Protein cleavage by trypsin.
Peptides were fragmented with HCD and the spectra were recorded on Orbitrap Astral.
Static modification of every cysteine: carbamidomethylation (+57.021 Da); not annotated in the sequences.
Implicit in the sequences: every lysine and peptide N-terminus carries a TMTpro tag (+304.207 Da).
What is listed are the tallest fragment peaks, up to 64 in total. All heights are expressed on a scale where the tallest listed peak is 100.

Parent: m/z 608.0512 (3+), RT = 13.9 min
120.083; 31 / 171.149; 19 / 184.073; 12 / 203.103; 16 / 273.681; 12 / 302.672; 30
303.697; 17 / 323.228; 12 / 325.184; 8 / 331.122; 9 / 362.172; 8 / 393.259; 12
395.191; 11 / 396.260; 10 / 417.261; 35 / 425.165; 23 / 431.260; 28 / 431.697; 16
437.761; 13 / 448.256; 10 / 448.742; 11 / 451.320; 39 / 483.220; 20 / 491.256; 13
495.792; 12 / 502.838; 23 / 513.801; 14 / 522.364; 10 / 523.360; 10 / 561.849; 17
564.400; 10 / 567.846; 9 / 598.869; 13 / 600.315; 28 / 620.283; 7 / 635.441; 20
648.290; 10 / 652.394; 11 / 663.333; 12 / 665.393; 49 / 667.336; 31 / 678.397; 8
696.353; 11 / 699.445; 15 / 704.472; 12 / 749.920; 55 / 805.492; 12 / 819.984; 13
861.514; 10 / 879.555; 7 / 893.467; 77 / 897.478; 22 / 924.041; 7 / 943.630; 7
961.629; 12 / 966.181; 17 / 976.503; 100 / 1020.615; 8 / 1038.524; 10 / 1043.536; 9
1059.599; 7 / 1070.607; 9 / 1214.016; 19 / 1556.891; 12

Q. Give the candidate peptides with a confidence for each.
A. {"FVNPVQVVLAK": "98%"}

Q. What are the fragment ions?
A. imm. F (120.083) | y1 (451.320) | a2 (523.360) | y3 (635.441) | b3 (665.393) | b5 (861.514) | y6 (961.629)